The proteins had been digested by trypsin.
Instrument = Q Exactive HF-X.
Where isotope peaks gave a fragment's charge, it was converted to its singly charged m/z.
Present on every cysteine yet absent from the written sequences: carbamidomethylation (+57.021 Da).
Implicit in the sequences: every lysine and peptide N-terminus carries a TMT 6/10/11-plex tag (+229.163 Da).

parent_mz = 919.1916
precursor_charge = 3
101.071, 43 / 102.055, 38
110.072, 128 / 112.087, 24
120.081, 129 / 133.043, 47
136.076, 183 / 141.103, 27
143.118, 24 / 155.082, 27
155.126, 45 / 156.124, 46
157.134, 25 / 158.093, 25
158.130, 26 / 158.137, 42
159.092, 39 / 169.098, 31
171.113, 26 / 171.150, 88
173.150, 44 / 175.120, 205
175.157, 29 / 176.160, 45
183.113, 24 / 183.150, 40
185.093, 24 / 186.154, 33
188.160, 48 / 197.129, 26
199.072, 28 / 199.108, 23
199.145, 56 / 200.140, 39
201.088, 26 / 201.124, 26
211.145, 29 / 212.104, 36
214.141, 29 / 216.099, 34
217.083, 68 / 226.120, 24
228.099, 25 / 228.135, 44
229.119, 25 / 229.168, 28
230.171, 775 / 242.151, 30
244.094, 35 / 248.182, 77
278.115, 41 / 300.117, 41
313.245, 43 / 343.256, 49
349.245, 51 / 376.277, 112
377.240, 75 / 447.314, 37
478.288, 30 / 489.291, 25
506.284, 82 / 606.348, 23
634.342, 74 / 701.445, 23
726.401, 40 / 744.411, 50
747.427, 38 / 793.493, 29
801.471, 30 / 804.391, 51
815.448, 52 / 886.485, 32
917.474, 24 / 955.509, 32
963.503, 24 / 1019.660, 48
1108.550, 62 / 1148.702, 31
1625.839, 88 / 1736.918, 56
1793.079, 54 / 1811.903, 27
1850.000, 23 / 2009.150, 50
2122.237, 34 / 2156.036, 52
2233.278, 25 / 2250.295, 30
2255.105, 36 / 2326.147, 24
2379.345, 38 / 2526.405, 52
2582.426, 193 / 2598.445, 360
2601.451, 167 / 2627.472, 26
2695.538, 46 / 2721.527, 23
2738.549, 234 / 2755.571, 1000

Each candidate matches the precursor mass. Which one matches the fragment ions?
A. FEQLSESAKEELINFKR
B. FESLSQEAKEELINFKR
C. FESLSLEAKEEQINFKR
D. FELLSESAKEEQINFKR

The answer is A. In terms of matched b and y ions, the counts are 16 for A, 10 for B, 7 for C and 7 for D.

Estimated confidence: firm, 99%
Assigned peaks:
- precursor+, 2755.571
- whole tag, 230.171
- y1+, 175.120
- Imm-F, 120.081
- b2+, 506.284
- b1+, 377.240
- b3+, 634.342
- b11+, 1736.918
- y11+, 1793.079
- a1+, 349.245
- y13+, 2009.150
- y6+, 1019.660
- Imm-Q, 101.071
- Imm-E, 102.055
- y16+, 2379.345
- b4+, 747.427
- y14+, 2122.237
- y7+, 1148.702
- a2+, 478.288
- y15+, 2250.295
- y4+, 793.493
- y15-NH3+, 2233.278
- y1-NH3+, 158.093
- b6+, 963.503
- Imm-R-NH3, 112.087
- a3+, 606.348
- b12+, 1850.000